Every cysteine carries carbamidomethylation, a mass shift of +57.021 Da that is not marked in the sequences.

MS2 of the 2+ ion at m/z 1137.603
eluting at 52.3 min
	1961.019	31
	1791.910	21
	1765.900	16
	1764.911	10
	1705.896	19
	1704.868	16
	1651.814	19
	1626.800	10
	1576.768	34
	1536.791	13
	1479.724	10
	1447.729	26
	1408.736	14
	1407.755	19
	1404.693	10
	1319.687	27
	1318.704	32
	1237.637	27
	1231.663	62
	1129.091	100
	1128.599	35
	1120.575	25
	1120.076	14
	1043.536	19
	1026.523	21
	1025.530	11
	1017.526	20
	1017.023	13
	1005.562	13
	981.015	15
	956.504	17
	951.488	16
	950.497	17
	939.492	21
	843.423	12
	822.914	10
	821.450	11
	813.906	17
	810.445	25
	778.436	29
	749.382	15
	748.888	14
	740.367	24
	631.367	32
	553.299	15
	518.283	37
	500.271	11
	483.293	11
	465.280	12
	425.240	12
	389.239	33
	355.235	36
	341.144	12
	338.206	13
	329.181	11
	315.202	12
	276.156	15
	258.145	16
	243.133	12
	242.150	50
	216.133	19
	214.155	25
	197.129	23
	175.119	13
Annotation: y2 (276.156), y3 (389.239), y4 (518.283), y5 (631.367), y6 (778.436), y8 (1005.562), y10 (1231.663), y11 (1318.704), y12 (1447.729), y13 (1576.768), y14 (1704.868), y15 (1791.910), y17++ (1017.023), b2 (242.150), b3 (355.235), b4 (483.293), b8 (956.504), b9 (1043.536), b13++ (748.888), y2-H2O (258.145), y4-H2O (500.271), y16-H2O++ (951.488), b3-NH3 (338.206), b4-H2O (465.280), b5-NH3 (553.299), b7-NH3 (810.445), b9-H2O (1025.530), b13-NH3 (1479.724), b13-NH3++ (740.367), b14-NH3 (1626.800), b14-NH3++ (813.906), a2 (214.155), precursor-H2O++ (1128.599), precursor-NH3++ (1129.091), int SK (216.133), int LE (243.133), int LQS (329.181), int PEN (341.144), y17++ 13C (1017.526)
Best hit: QLLQSKEESPENLFLELEK (99%)
Modified residues: none; Share of listed intensity explained: 68%; Bonds covered: 14 of 18; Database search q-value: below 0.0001; Organism: Homo sapiens; Precursor neutral mass: 2273.191 Da

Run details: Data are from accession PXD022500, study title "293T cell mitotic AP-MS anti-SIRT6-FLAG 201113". Source organism: Homo sapiens. Sample details: strain: HEK293T; material: cells; treatment: paclitaxel (mitotic arrest); time: mitosis; medium: DMEM with 10% fetal bovine serum; extract: anti-FLAG immunoprecipitation, in-gel digest. Digestion: trypsin. Instrument: Q Exactive HF; fragmentation: HCD.